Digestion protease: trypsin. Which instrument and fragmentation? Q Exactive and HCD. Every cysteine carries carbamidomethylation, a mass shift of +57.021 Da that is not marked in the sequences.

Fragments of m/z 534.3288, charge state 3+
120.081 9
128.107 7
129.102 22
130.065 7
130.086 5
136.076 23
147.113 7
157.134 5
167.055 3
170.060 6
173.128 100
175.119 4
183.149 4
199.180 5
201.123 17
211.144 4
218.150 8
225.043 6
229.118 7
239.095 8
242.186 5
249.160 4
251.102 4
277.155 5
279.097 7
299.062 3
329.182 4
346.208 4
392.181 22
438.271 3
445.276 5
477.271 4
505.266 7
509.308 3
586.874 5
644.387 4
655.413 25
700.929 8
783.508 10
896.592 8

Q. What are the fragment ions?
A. 147.113 -> y1, 218.150 -> y2, 346.208 -> y3, 445.276 -> y4, 655.413 -> y6, 783.508 -> y7, 896.592 -> y8, 586.874 -> y10^2, 644.387 -> y11^2, 700.929 -> y12^2, 201.123 -> b2, 129.102 -> y1-H2O, 130.086 -> y1-NH3, 329.182 -> y3-NH3, 173.128 -> a2, 183.149 -> PI-CO internal, 211.144 -> PI internal, 229.118 -> LD internal, 242.186 -> LK internal, 249.160 -> YL-CO internal, 251.102 -> DY-CO internal, 277.155 -> YL internal, 279.097 -> DY internal, 392.181 -> LDY internal, 438.271 -> PIVQ internal, 505.266 -> ILDY internal, 509.308 -> PIVQA internal, 136.076 -> imm(Y)

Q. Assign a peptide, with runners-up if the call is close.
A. SILDYLLKPIVQAK
ID confidence: 99%
Next best: none

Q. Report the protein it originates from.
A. Membrane fusion protein (MFP) family protein (VSAL_II1101, B6EPY9), residues 444 to 457.

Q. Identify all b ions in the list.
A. b2.

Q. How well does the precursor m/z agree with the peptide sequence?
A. That is an error of +2.9 ppm, since the calculated m/z is 534.3273.

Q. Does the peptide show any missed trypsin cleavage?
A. The peptide contains none.